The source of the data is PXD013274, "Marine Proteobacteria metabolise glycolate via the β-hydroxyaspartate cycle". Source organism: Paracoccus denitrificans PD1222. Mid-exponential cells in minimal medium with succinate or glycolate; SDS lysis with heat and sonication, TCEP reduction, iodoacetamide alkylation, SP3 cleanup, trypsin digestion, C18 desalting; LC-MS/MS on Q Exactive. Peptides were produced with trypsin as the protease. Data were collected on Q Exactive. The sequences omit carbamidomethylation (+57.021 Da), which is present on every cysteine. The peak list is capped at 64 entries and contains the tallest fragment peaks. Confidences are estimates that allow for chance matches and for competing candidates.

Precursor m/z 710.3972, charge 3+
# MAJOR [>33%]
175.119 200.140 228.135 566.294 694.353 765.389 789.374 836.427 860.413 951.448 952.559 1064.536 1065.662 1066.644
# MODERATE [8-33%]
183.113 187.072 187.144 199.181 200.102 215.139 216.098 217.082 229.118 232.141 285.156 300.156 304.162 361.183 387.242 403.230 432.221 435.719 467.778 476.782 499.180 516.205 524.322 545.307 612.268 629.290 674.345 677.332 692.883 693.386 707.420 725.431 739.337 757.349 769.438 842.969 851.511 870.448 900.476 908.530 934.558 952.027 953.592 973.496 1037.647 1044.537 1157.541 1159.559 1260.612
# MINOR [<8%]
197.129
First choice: NLGIRPTVTLLDAAQYVER
Conf.: very strong, 99%
Mods: none
Elemental formula: C94H157N27O29
Monoisotopic mass: 2128.1641 Da
Error: +2.7 ppm
Share of listed intensity explained: 51%
Bond coverage: 13 of 18
From protein: Extracellular solute-binding protein, family 5 (Pden_0931, A1B0J8)
Observed mass: 2128.170 Da
Interpreted peaks: y1 (175.119); y2 (304.162); y3 (403.230); y4 (566.294); y5 (694.353); y6 (765.389); y7 (836.427); y8 (951.448); y9 (1064.536); b2 (228.135); b3 (285.156); b8 (851.511); b9 (952.559); b9(2+) (476.782); y5-NH3 (677.332); b9-H2O(2+) (467.778); b10-H2O(2+) (524.322); a2 (200.140); internal DA (187.072); internal TL-CO (187.144); internal TL-H2O (197.129); internal AQ (200.102); internal TL (215.139); internal LD (229.118); internal LDA (300.156)
Apparently also in the isolation window: QGSGGEIQLTDAIADEIAEGR (3+, m/z 710.68): y2 (232.141); y3 (361.183); y4 (432.221); b6 (516.205); y5 (545.307); b7 (629.290); y6 (674.345); b8 (757.349); y7 (789.374); y8 (860.413); y9 (973.496); y10 (1044.537); b12 (1157.541); y11 (1159.559); y12 (1260.612)